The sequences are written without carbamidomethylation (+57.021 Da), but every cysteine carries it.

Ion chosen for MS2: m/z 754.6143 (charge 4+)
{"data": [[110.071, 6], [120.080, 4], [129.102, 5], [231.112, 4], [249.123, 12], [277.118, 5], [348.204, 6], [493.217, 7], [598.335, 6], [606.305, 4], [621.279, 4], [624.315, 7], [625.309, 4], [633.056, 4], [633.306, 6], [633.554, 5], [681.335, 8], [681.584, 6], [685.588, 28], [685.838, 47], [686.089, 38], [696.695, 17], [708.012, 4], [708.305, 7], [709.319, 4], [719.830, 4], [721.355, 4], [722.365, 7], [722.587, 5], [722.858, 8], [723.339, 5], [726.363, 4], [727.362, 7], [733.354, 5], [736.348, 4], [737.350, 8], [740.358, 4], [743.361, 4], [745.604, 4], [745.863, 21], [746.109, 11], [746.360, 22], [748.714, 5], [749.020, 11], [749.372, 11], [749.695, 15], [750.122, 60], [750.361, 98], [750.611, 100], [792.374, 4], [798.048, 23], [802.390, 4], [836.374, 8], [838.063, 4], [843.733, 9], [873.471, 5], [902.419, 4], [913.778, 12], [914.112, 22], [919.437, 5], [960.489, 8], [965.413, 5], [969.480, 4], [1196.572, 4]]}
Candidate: EFPLHPVASFSNSTKASHLEQSQGTCR
Confidence in the match: strong
PTMs: only the fixed ones
Formula: C129H199N39O43S
Calculated monoisotopic mass: 3014.4305 Da
Explained intensity: 69%
Measured neutral mass: 3014.428 Da
Order taken from the database: E1-F2, P3-L4, V7-S11, N12-H18, G24-R27
Annotated peaks: y4 = 493.22, y5 = 621.28, y6 = 708.31, y7 = 836.37, y8 = 965.41, y16 2+ = 902.42, y22 2+ = 1196.57, y22 3+ = 798.05, y23 3+ = 843.73, y25 3+ = 913.78, y25 4+ = 685.59, b2 = 277.12, b5 = 624.32, b6 = 721.36, b18 2+ = 969.48, b20 3+ = 727.36, b5-H2O = 606.31, b8-H2O = 873.47, b9-H2O = 960.49, a2 = 249.12, precursor-H2O 4+ = 750.12, precursor-NH3 4+ = 750.36, PLH internal = 348.20, immonium H = 110.07, immonium F = 120.08, y25 4+ 13C = 685.84, y25 4+ 13C2 = 686.09, precursor-NH3 4+ 13C = 750.61, y25 3+ 13C = 914.11

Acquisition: Fragmentation type: HCD. The peptides are synthetic standards.